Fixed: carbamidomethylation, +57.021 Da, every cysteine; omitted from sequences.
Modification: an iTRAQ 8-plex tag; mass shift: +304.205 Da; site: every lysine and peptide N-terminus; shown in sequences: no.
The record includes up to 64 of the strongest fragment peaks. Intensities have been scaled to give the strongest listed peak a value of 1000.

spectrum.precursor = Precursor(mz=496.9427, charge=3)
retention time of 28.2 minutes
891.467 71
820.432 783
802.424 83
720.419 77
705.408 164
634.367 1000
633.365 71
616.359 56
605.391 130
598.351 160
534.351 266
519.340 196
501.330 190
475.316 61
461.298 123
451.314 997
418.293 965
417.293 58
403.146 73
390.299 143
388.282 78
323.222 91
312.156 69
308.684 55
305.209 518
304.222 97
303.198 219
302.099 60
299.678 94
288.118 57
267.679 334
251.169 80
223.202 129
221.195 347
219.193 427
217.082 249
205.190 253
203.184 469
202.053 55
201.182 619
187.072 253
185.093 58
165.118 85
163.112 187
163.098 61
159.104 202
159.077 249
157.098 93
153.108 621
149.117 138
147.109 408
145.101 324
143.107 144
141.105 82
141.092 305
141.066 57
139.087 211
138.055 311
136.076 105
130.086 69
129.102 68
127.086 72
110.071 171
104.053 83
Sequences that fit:
#1 LTDADAM[Oxidation]K (prob. 99%)
Mods: oxidation on M7; Formula: C49[13C]14H109N15[15N]2O21S; Error: -3.5 ppm; Matched intensity: 45%; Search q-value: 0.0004; Measured neutral mass: 1487.806 Da; Order taken from the database: none
Peak annotations: 104.053: immonium M, 267.679: y2-64^2, 288.118: internal TDA, 299.678: y2^2, 302.099: internal DAD, 305.209: cleaved tag, 390.299: a1, 403.146: internal TDAD, 418.293: b1, 451.314: y1, 501.330: b2-18, 519.340: b2, 534.351: y2-64, 598.351: y2, 605.391: y3-64, 616.359: b3-18, 634.367: b3, 705.408: b4, 720.419: y4-64, 802.424: b5-18, 820.432: b5, 891.467: b6

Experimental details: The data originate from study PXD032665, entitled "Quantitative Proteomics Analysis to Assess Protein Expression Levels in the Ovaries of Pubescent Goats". Sample organism: Capra hircus. Sample details: strain: Anhui white goat; material: ovary; itraq mix: prepubertal and pubertal ovaries. The digest was prepared with trypsin. Instrument used: Q Exactive HF.